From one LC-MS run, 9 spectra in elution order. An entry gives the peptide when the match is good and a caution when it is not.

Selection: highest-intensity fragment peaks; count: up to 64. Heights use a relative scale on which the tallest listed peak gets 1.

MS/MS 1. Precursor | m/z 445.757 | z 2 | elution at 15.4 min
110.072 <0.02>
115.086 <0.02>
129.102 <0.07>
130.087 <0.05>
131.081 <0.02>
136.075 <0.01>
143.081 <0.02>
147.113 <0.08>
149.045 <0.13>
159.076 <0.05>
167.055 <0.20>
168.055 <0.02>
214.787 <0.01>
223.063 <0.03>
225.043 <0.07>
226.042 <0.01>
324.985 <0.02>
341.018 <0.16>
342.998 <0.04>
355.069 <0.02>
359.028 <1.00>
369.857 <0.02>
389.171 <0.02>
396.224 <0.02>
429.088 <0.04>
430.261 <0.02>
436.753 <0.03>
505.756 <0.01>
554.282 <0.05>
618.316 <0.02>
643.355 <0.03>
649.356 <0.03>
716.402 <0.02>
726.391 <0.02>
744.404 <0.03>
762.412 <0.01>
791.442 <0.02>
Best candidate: VTRTQGTK
P(correct): 0.50
Other candidates: anything else 0.50
Observed mass: 889.499 Da
Peak identities:
110.072 <0.02> "?"
115.086 <0.02> "?"
129.102 <0.07> "y1-H2O"
130.087 <0.05> "y1-NH3"
131.081 <0.02> "?"
136.075 <0.01> "?"
143.081 <0.02> "?"
147.113 <0.08> "y1"
149.045 <0.13> "?"
159.076 <0.05> "?"
167.055 <0.20> "?"
168.055 <0.02> "?"
214.787 <0.01> "?"
223.063 <0.03> "?"
225.043 <0.07> "?"
226.042 <0.01> "?"
324.985 <0.02> "?"
341.018 <0.16> "?"
342.998 <0.04> "?"
355.069 <0.02> "?"
359.028 <1.00> "?"
369.857 <0.02> "?"
389.171 <0.02> "?"
396.224 <0.02> "y7 2+"
429.088 <0.04> "?"
430.261 <0.02> "?"
436.753 <0.03> "precursor-H2O 2+"
505.756 <0.01> "?"
554.282 <0.05> "?"
618.316 <0.02> "?"
643.355 <0.03> "b6"
649.356 <0.03> "?"
716.402 <0.02> "?"
726.391 <0.02> "b7-H2O"
744.404 <0.03> "b7"
762.412 <0.01> "?"
791.442 <0.02> "y7"

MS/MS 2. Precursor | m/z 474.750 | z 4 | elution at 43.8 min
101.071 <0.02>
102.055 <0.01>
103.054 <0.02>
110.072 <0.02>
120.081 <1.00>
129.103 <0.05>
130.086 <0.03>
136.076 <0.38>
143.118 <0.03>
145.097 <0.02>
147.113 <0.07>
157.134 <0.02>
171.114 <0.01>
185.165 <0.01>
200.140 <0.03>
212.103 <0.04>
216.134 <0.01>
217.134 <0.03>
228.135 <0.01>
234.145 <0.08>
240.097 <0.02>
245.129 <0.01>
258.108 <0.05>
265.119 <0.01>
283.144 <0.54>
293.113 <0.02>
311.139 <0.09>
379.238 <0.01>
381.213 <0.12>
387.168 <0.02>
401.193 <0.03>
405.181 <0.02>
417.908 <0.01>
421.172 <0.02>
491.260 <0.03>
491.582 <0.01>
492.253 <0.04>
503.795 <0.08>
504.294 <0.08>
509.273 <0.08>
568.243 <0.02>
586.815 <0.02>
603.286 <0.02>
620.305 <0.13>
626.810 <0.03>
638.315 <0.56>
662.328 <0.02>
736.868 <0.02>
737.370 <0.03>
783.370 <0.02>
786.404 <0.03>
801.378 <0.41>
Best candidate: PNIVGNEHYDVARGVQK
P(correct): 0.80
Other candidates: anything else 0.20
Observed mass: 1894.971 Da
Peak identities:
101.071 <0.02> "Q immonium"
102.055 <0.01> "E immonium"
103.054 <0.02> "?"
110.072 <0.02> "H immonium"
120.081 <1.00> "?"
129.103 <0.05> "y1-H2O"
130.086 <0.03> "y1-NH3"
136.076 <0.38> "Y immonium"
143.118 <0.03> "?"
145.097 <0.02> "?"
147.113 <0.07> "y1"
157.134 <0.02> "?"
171.114 <0.01> "?"
185.165 <0.01> "?"
200.140 <0.03> "?"
212.103 <0.04> "b2"
216.134 <0.01> "y4 2+"
217.134 <0.03> "?"
228.135 <0.01> "?"
234.145 <0.08> "?"
240.097 <0.02> "?"
245.129 <0.01> "?"
258.108 <0.05> "?"
265.119 <0.01> "?"
283.144 <0.54> "?"
293.113 <0.02> "?"
311.139 <0.09> "?"
379.238 <0.01> "y7 2+"
381.213 <0.12> "?"
387.168 <0.02> "?"
401.193 <0.03> "?"
405.181 <0.02> "?"
417.908 <0.01> "?"
421.172 <0.02> "?"
491.260 <0.03> "?"
491.582 <0.01> "y13 3+"
492.253 <0.04> "?"
503.795 <0.08> "?"
504.294 <0.08> "?"
509.273 <0.08> "y9-H2O 2+"
568.243 <0.02> "?"
586.815 <0.02> "y10 2+"
603.286 <0.02> "?"
620.305 <0.13> "?"
626.810 <0.03> "?"
638.315 <0.56> "?"
662.328 <0.02> "?"
736.868 <0.02> "y13 2+"
737.370 <0.03> "y13 2+ isotope"
783.370 <0.02> "?"
786.404 <0.03> "y14 2+"
801.378 <0.41> "?"

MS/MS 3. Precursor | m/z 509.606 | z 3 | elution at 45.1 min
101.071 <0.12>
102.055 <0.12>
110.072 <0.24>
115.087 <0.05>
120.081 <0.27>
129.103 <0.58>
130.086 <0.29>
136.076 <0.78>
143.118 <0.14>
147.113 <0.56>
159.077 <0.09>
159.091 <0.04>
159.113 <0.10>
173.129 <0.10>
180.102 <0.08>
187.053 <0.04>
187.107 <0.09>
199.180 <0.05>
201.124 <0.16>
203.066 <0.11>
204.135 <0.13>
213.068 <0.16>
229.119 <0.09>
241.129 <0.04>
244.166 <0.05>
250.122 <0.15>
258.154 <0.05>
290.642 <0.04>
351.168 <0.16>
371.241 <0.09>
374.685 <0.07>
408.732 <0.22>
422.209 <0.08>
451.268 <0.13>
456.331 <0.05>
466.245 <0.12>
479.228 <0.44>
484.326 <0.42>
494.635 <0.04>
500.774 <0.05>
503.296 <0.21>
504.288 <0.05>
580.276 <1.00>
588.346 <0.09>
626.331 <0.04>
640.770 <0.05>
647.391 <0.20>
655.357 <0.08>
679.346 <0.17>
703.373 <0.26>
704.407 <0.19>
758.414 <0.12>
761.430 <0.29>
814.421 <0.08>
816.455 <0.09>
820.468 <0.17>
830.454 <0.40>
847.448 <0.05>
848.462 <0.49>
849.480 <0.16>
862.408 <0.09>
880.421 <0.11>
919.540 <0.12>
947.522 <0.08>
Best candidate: TRIIYGGSVTGATCK
P(correct): 0.99
Intensity explained: 69%; Observed mass: 1525.796 Da; Cleavage: one end was not made by the enzyme; Stretches of unproven order: T1-R2
Peak identities:
101.071 <0.12> "?"
102.055 <0.12> "?"
110.072 <0.24> "?"
115.087 <0.05> "?"
120.081 <0.27> "?"
129.103 <0.58> "y1-H2O"
130.086 <0.29> "y1-NH3"
136.076 <0.78> "Y immonium"
143.118 <0.14> "?"
147.113 <0.56> "y1"
159.077 <0.09> "internal TG"
159.091 <0.04> "?"
159.113 <0.10> "internal SV-CO"
173.129 <0.10> "internal VT-CO"
180.102 <0.08> "?"
187.053 <0.04> "?"
187.107 <0.09> "internal SV"
199.180 <0.05> "?"
201.124 <0.16> "internal VT"
203.066 <0.11> "?"
204.135 <0.13> "?"
213.068 <0.16> "?"
229.119 <0.09> "?"
241.129 <0.04> "b2-NH3"
244.166 <0.05> "?"
250.122 <0.15> "y2"
258.154 <0.05> "b2"
290.642 <0.04> "y6 2+"
351.168 <0.16> "y3"
371.241 <0.09> "b3"
374.685 <0.07> "y8-H2O 2+"
408.732 <0.22> "?"
422.209 <0.08> "y4"
451.268 <0.13> "?"
456.331 <0.05> "a4"
466.245 <0.12> "?"
479.228 <0.44> "y5"
484.326 <0.42> "b4"
494.635 <0.04> "?"
500.774 <0.05> "?"
503.296 <0.21> "?"
504.288 <0.05> "?"
580.276 <1.00> "y6"
588.346 <0.09> "?"
626.331 <0.04> "y13-H2O 2+"
640.770 <0.05> "?"
647.391 <0.20> "b5"
655.357 <0.08> "?"
679.346 <0.17> "y7"
703.373 <0.26> "?"
704.407 <0.19> "b6"
758.414 <0.12> "?"
761.430 <0.29> "b7"
814.421 <0.08> "?"
816.455 <0.09> "?"
820.468 <0.17> "a8"
830.454 <0.40> "b8-H2O"
847.448 <0.05> "?"
848.462 <0.49> "b8"
849.480 <0.16> "?"
862.408 <0.09> "y10-H2O"
880.421 <0.11> "y10"
919.540 <0.12> "a9"
947.522 <0.08> "b9"

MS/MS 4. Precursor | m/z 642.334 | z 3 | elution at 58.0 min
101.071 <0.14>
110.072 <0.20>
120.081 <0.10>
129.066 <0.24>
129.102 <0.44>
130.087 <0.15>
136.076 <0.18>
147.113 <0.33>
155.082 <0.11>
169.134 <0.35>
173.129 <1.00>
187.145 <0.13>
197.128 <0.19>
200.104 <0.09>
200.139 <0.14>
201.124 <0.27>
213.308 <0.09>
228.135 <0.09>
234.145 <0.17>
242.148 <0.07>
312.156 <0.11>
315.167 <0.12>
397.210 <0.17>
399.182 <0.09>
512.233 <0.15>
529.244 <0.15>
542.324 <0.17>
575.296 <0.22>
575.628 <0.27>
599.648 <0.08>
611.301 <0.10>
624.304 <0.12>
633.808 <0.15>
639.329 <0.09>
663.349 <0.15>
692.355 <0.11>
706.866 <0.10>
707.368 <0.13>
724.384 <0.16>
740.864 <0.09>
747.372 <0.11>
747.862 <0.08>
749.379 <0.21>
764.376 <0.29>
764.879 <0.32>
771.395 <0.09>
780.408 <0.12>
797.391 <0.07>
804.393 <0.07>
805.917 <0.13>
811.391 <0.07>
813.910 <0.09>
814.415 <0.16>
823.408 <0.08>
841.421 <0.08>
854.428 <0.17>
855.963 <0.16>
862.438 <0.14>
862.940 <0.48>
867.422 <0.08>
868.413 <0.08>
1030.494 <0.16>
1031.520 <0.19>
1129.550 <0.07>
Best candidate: GAAPVDSPVVYADRAGYSK with an M+2 precursor
P(correct): 0.90
Intensity explained: 44%; Observed mass: 1923.980 Da (M+2 peak); Stretches of unproven order: G1-A2, P8-V9, A12-G16
Peak identities:
101.071 <0.14> "a2"
110.072 <0.20> "?"
120.081 <0.10> "?"
129.066 <0.24> "b2"
129.102 <0.44> "y1-H2O"
130.087 <0.15> "y1-NH3"
136.076 <0.18> "Y immonium"
147.113 <0.33> "y1"
155.082 <0.11> "?"
169.134 <0.35> "?"
173.129 <1.00> "?"
187.145 <0.13> "?"
197.128 <0.19> "?"
200.104 <0.09> "b3"
200.139 <0.14> "?"
201.124 <0.27> "?"
213.308 <0.09> "?"
228.135 <0.09> "?"
234.145 <0.17> "y2"
242.148 <0.07> "?"
312.156 <0.11> "internal PVD"
315.167 <0.12> "?"
397.210 <0.17> "y3"
399.182 <0.09> "?"
512.233 <0.15> "?"
529.244 <0.15> "?"
542.324 <0.17> "?"
575.296 <0.22> "y16 3+"
575.628 <0.27> "y16 3+ isotope"
599.648 <0.08> "?"
611.301 <0.10> "?"
624.304 <0.12> "?"
633.808 <0.15> "?"
639.329 <0.09> "?"
663.349 <0.15> "y12 2+"
692.355 <0.11> "?"
706.866 <0.10> "y13 2+"
707.368 <0.13> "y13 2+ isotope"
724.384 <0.16> "?"
740.864 <0.09> "?"
747.372 <0.11> "?"
747.862 <0.08> "?"
749.379 <0.21> "?"
764.376 <0.29> "y14 2+"
764.879 <0.32> "y14 2+ isotope"
771.395 <0.09> "?"
780.408 <0.12> "?"
797.391 <0.07> "?"
804.393 <0.07> "?"
805.917 <0.13> "?"
811.391 <0.07> "?"
813.910 <0.09> "y15 2+"
814.415 <0.16> "y15 2+ isotope"
823.408 <0.08> "?"
841.421 <0.08> "?"
854.428 <0.17> "?"
855.963 <0.16> "?"
862.438 <0.14> "y16 2+"
862.940 <0.48> "y16 2+ isotope"
867.422 <0.08> "y8"
868.413 <0.08> "?"
1030.494 <0.16> "y9"
1031.520 <0.19> "?"
1129.550 <0.07> "y10"

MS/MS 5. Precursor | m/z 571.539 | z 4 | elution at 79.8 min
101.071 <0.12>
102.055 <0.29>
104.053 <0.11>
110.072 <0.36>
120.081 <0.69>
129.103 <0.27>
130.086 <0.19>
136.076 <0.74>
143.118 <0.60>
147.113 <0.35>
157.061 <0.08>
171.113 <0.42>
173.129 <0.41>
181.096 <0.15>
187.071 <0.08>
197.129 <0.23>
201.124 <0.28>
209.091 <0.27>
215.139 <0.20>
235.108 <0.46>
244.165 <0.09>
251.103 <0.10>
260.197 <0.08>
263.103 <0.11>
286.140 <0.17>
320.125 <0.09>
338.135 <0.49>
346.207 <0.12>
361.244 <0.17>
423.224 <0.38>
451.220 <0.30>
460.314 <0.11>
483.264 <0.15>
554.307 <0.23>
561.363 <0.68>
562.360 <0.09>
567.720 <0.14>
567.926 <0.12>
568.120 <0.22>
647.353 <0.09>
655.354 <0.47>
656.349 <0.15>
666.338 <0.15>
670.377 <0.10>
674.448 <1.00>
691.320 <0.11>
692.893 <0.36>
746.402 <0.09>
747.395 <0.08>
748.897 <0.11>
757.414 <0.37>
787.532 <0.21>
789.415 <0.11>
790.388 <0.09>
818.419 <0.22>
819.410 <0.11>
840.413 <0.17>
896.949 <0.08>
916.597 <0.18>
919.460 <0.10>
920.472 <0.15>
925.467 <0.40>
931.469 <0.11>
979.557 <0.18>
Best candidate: VADFGLSRLMTGDTYTAHAGAK with an M+1 precursor
P(correct): 0.99
Intensity explained: 42%; Observed mass: 2282.127 Da (M+1 peak); Stretches of unproven order: V1-A2, S7-D13, A19-A21
Peak identities:
101.071 <0.12> "?"
102.055 <0.29> "?"
104.053 <0.11> "M immonium"
110.072 <0.36> "H immonium"
120.081 <0.69> "F immonium"
129.103 <0.27> "y1-H2O"
130.086 <0.19> "y1-NH3"
136.076 <0.74> "Y immonium"
143.118 <0.60> "a2"
147.113 <0.35> "y1"
157.061 <0.08> "?"
171.113 <0.42> "b2"
173.129 <0.41> "?"
181.096 <0.15> "?"
187.071 <0.08> "?"
197.129 <0.23> "?"
201.124 <0.28> "y2-NH3"
209.091 <0.27> "?"
215.139 <0.20> "?"
235.108 <0.46> "?"
244.165 <0.09> "?"
251.103 <0.10> "?"
260.197 <0.08> "?"
263.103 <0.11> "?"
286.140 <0.17> "b3"
320.125 <0.09> "internal DFG"
338.135 <0.49> "?"
346.207 <0.12> "y4"
361.244 <0.17> "?"
423.224 <0.38> "?"
451.220 <0.30> "?"
460.314 <0.11> "?"
483.264 <0.15> "y5"
554.307 <0.23> "y6"
561.363 <0.68> "?"
562.360 <0.09> "?"
567.720 <0.14> "?"
567.926 <0.12> "?"
568.120 <0.22> "?"
647.353 <0.09> "?"
655.354 <0.47> "y7"
656.349 <0.15> "?"
666.338 <0.15> "y19 3+"
670.377 <0.10> "?"
674.448 <1.00> "?"
691.320 <0.11> "?"
692.893 <0.36> "?"
746.402 <0.09> "?"
747.395 <0.08> "?"
748.897 <0.11> "?"
757.414 <0.37> "?"
787.532 <0.21> "?"
789.415 <0.11> "?"
790.388 <0.09> "?"
818.419 <0.22> "y8"
819.410 <0.11> "?"
840.413 <0.17> "y16 2+"
896.949 <0.08> "y17 2+"
916.597 <0.18> "?"
919.460 <0.10> "y9"
920.472 <0.15> "?"
925.467 <0.40> "y18 2+"
931.469 <0.11> "?"
979.557 <0.18> "?"

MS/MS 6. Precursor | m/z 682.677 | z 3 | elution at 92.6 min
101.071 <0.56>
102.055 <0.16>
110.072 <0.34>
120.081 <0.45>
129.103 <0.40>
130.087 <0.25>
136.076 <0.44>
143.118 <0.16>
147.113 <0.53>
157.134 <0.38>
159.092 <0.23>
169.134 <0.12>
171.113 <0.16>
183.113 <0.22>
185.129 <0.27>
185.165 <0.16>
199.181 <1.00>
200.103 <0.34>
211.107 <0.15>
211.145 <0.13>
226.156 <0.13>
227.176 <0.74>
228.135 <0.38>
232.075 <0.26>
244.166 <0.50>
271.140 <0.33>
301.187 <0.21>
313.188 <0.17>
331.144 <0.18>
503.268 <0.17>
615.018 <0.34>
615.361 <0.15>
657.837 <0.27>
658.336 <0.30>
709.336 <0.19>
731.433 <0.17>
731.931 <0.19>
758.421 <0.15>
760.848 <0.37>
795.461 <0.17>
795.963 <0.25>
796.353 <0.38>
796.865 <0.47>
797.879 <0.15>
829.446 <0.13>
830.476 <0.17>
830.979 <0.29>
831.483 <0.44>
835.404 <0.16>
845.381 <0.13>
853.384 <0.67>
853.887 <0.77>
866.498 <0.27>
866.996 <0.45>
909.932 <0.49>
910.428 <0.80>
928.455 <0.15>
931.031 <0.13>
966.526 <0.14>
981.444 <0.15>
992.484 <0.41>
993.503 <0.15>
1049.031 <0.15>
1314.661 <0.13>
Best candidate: ILLNACCPGWVRTDMAGPK with an M+1 precursor
P(correct): 0.99
Intensity explained: 44%; Observed mass: 2045.009 Da (M+1 peak); Stretches of unproven order: P8-D14, M15-A16
Peak identities:
101.071 <0.56> "?"
102.055 <0.16> "?"
110.072 <0.34> "?"
120.081 <0.45> "?"
129.103 <0.40> "y1-H2O"
130.087 <0.25> "y1-NH3"
136.076 <0.44> "?"
143.118 <0.16> "?"
147.113 <0.53> "y1"
157.134 <0.38> "?"
159.092 <0.23> "W immonium"
169.134 <0.12> "?"
171.113 <0.16> "?"
183.113 <0.22> "?"
185.129 <0.27> "?"
185.165 <0.16> "?"
199.181 <1.00> "a2"
200.103 <0.34> "?"
211.107 <0.15> "?"
211.145 <0.13> "?"
226.156 <0.13> "y2-H2O"
227.176 <0.74> "b2"
228.135 <0.38> "?"
232.075 <0.26> "?"
244.166 <0.50> "y2"
271.140 <0.33> "?"
301.187 <0.21> "y3"
313.188 <0.17> "?"
331.144 <0.18> "?"
503.268 <0.17> "y5"
615.018 <0.34> "?"
615.361 <0.15> "?"
657.837 <0.27> "y12 2+"
658.336 <0.30> "y12 2+ isotope"
709.336 <0.19> "y13 2+"
731.433 <0.17> "?"
731.931 <0.19> "?"
758.421 <0.15> "?"
760.848 <0.37> "y14 2+"
795.461 <0.17> "?"
795.963 <0.25> "?"
796.353 <0.38> "y15 2+"
796.865 <0.47> "?"
797.879 <0.15> "?"
829.446 <0.13> "?"
830.476 <0.17> "?"
830.979 <0.29> "?"
831.483 <0.44> "?"
835.404 <0.16> "?"
845.381 <0.13> "?"
853.384 <0.67> "y16 2+"
853.887 <0.77> "y16 2+ isotope"
866.498 <0.27> "?"
866.996 <0.45> "?"
909.932 <0.49> "y17 2+"
910.428 <0.80> "y17 2+ isotope"
928.455 <0.15> "?"
931.031 <0.13> "?"
966.526 <0.14> "?"
981.444 <0.15> "?"
992.484 <0.41> "?"
993.503 <0.15> "?"
1049.031 <0.15> "?"
1314.661 <0.13> "y12"

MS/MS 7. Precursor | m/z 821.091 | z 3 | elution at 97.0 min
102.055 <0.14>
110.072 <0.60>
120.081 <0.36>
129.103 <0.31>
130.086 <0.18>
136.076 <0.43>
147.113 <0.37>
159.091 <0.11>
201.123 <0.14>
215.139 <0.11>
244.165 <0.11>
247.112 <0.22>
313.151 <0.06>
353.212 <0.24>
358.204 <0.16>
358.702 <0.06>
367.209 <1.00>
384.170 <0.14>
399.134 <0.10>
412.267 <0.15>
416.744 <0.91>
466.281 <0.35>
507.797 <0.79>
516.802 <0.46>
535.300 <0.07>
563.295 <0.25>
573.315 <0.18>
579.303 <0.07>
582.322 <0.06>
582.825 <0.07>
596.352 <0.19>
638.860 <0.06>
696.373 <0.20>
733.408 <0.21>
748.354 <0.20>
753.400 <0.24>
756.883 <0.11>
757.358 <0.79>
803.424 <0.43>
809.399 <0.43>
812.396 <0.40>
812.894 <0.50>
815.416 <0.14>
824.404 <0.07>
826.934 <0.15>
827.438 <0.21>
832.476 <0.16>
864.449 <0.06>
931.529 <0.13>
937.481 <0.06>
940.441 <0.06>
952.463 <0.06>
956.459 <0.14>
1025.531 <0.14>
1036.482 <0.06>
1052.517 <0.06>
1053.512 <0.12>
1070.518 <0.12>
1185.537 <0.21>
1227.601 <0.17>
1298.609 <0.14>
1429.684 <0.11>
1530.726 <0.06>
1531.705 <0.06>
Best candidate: RAALPSHVVTMLDNFPTNLHPM
P(correct): 0.99
Intensity explained: 60%; Observed mass: 2460.251 Da; Cleavage: one end was not made by the enzyme; Stretches of unproven order: R1-L4, P5-S6, P16-L19, P21-M22
Peak identities:
102.055 <0.14> "?"
110.072 <0.60> "H immonium"
120.081 <0.36> "F immonium"
129.103 <0.31> "?"
130.086 <0.18> "?"
136.076 <0.43> "?"
147.113 <0.37> "?"
159.091 <0.11> "?"
201.123 <0.14> "internal VT"
215.139 <0.11> "?"
244.165 <0.11> "?"
247.112 <0.22> "y2"
313.151 <0.06> "internal PTN"
353.212 <0.24> "?"
358.204 <0.16> "b7-H2O 2+"
358.702 <0.06> "b7-NH3 2+"
367.209 <1.00> "b7 2+"
384.170 <0.14> "y3"
399.134 <0.10> "?"
412.267 <0.15> "b4"
416.744 <0.91> "b8 2+"
466.281 <0.35> "b9 2+"
507.797 <0.79> "b10-H2O 2+"
516.802 <0.46> "b10 2+"
535.300 <0.07> "?"
563.295 <0.25> "internal PTNLH"
573.315 <0.18> "b11-H2O 2+"
579.303 <0.07> "?"
582.322 <0.06> "b11 2+"
582.825 <0.07> "b11 2+ isotope"
596.352 <0.19> "b6"
638.860 <0.06> "b12 2+"
696.373 <0.20> "b13 2+"
733.408 <0.21> "b7"
748.354 <0.20> "?"
753.400 <0.24> "b14 2+"
756.883 <0.11> "?"
757.358 <0.79> "?"
803.424 <0.43> "?"
809.399 <0.43> "y7"
812.396 <0.40> "?"
812.894 <0.50> "?"
815.416 <0.14> "precursor-NH3 3+"
824.404 <0.07> "?"
826.934 <0.15> "b15 2+"
827.438 <0.21> "b15 2+ isotope"
832.476 <0.16> "b8"
864.449 <0.06> "?"
931.529 <0.13> "?"
937.481 <0.06> "?"
940.441 <0.06> "?"
952.463 <0.06> "?"
956.459 <0.14> "y8"
1025.531 <0.14> "?"
1036.482 <0.06> "?"
1052.517 <0.06> "?"
1053.512 <0.12> "?"
1070.518 <0.12> "y9"
1185.537 <0.21> "y10"
1227.601 <0.17> "?"
1298.609 <0.14> "y11"
1429.684 <0.11> "?"
1530.726 <0.06> "y13"
1531.705 <0.06> "?"

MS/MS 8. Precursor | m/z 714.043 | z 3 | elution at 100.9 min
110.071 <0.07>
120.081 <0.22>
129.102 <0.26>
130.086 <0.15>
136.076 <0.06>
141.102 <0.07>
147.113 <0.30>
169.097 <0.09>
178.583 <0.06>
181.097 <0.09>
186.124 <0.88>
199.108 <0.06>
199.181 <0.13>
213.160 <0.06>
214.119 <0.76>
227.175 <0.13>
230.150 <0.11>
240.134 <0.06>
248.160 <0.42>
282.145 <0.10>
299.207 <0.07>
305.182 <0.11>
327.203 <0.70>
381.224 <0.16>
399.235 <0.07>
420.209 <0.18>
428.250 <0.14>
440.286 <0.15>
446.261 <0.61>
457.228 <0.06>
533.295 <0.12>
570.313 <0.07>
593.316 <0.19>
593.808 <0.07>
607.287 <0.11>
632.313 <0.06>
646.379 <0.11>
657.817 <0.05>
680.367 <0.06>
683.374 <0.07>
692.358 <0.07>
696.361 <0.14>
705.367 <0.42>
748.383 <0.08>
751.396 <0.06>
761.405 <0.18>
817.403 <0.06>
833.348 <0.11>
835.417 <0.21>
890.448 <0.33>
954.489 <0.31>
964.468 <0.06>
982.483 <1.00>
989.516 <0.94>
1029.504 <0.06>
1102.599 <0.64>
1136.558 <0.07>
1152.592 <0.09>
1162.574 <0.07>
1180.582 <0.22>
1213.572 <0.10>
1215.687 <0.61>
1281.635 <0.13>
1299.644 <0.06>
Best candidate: GTVSGVLLVTPN[+0.9840]NIMFDPHK
P(correct): 0.25
Other candidates: GTVSGVLLVTPNN[+0.9840]IMFDPHK 0.25; anything else 0.50
The peaks do not settle the modification site.
Observed mass: 2139.107 Da
Peak identities, taking the likeliest candidate:
110.071 <0.07> "H immonium"
120.081 <0.22> "F immonium"
129.102 <0.26> "y1-H2O"
130.086 <0.15> "y1-NH3"
136.076 <0.06> "?"
141.102 <0.07> "?"
147.113 <0.30> "y1"
169.097 <0.09> "?"
178.583 <0.06> "?"
181.097 <0.09> "?"
186.124 <0.88> "?"
199.108 <0.06> "?"
199.181 <0.13> "?"
213.160 <0.06> "?"
214.119 <0.76> "?"
227.175 <0.13> "?"
230.150 <0.11> "a3"
240.134 <0.06> "b3-H2O"
248.160 <0.42> "?"
282.145 <0.10> "?"
299.207 <0.07> "?"
305.182 <0.11> "?"
327.203 <0.70> "?"
381.224 <0.16> "y3"
399.235 <0.07> "?"
420.209 <0.18> "?"
428.250 <0.14> "?"
440.286 <0.15> "?"
446.261 <0.61> "?"
457.228 <0.06> "?"
533.295 <0.12> "?"
570.313 <0.07> "?"
593.316 <0.19> "?"
593.808 <0.07> "?"
607.287 <0.11> "y10 2+"
632.313 <0.06> "?"
646.379 <0.11> "?"
657.817 <0.05> "y11 2+"
680.367 <0.06> "?"
683.374 <0.07> "?"
692.358 <0.07> "?"
696.361 <0.14> "?"
705.367 <0.42> "?"
748.383 <0.08> "?"
751.396 <0.06> "?"
761.405 <0.18> "?"
817.403 <0.06> "?"
833.348 <0.11> "?"
835.417 <0.21> "?"
890.448 <0.33> "?"
954.489 <0.31> "?"
964.468 <0.06> "?"
982.483 <1.00> "?"
989.516 <0.94> "?"
1029.504 <0.06> "?"
1102.599 <0.64> "?"
1136.558 <0.07> "?"
1152.592 <0.09> "?"
1162.574 <0.07> "?"
1180.582 <0.22> "?"
1213.572 <0.10> "y10"
1215.687 <0.61> "?"
1281.635 <0.13> "?"
1299.644 <0.06> "?"

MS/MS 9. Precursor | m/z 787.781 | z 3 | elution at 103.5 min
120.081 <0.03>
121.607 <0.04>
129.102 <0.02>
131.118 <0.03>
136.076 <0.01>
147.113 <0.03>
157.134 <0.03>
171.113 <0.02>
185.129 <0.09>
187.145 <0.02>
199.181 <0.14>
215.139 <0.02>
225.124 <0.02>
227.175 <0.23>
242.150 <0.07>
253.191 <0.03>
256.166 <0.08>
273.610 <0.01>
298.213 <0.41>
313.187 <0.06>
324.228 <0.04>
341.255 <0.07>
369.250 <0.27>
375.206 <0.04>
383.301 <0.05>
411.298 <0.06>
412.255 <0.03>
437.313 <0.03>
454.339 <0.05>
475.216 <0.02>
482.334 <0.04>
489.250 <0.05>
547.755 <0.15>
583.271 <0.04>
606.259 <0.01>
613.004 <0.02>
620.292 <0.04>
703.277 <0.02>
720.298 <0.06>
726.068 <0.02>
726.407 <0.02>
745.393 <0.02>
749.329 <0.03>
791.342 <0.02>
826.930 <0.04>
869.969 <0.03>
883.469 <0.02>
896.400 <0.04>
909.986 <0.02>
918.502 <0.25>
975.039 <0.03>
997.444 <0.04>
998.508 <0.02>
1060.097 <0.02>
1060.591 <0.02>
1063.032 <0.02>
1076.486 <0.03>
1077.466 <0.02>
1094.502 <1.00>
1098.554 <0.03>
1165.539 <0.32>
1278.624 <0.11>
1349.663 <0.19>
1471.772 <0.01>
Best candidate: LQAVLPPAVWNAEQQRILWK with an M+1 precursor
P(correct): 0.90
Intensity explained: 13%; Observed mass: 2360.321 Da (M+1 peak); Stretches of unproven order: L1-Q2, P7-V9, W10-W19
Peak identities:
120.081 <0.03> "?"
121.607 <0.04> "?"
129.102 <0.02> "y1-H2O"
131.118 <0.03> "?"
136.076 <0.01> "?"
147.113 <0.03> "y1"
157.134 <0.03> "?"
171.113 <0.02> "?"
185.129 <0.09> "?"
187.145 <0.02> "?"
199.181 <0.14> "?"
215.139 <0.02> "?"
225.124 <0.02> "b2-NH3"
227.175 <0.23> "?"
242.150 <0.07> "b2"
253.191 <0.03> "?"
256.166 <0.08> "?"
273.610 <0.01> "?"
298.213 <0.41> "?"
313.187 <0.06> "b3"
324.228 <0.04> "?"
341.255 <0.07> "?"
369.250 <0.27> "?"
375.206 <0.04> "?"
383.301 <0.05> "?"
411.298 <0.06> "?"
412.255 <0.03> "b4"
437.313 <0.03> "?"
454.339 <0.05> "?"
475.216 <0.02> "?"
482.334 <0.04> "?"
489.250 <0.05> "?"
547.755 <0.15> "?"
583.271 <0.04> "?"
606.259 <0.01> "?"
613.004 <0.02> "?"
620.292 <0.04> "?"
703.277 <0.02> "?"
720.298 <0.06> "?"
726.068 <0.02> "?"
726.407 <0.02> "?"
745.393 <0.02> "?"
749.329 <0.03> "?"
791.342 <0.02> "?"
826.930 <0.04> "?"
869.969 <0.03> "y14 2+"
883.469 <0.02> "?"
896.400 <0.04> "?"
909.986 <0.02> "y15-NH3 2+"
918.502 <0.25> "y15 2+"
975.039 <0.03> "y16 2+"
997.444 <0.04> "?"
998.508 <0.02> "?"
1060.097 <0.02> "y18 2+"
1060.591 <0.02> "y18 2+ isotope"
1063.032 <0.02> "?"
1076.486 <0.03> "?"
1077.466 <0.02> "?"
1094.502 <1.00> "?"
1098.554 <0.03> "?"
1165.539 <0.32> "?"
1278.624 <0.11> "?"
1349.663 <0.19> "?"
1471.772 <0.01> "y11"

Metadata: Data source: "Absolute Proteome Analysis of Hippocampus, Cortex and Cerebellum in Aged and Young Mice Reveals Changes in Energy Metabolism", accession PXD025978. Sample source (organism): Mus musculus. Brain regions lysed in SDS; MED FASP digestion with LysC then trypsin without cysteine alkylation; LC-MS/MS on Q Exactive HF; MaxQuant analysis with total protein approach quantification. Conditions of this sample: strain: C57BL/10J; extract: SDS lysate, MED FASP LysC and trypsin digest. Proteins were digested with trypsin. Fragment spectra were generated by HCD and measured on Q Exactive HF.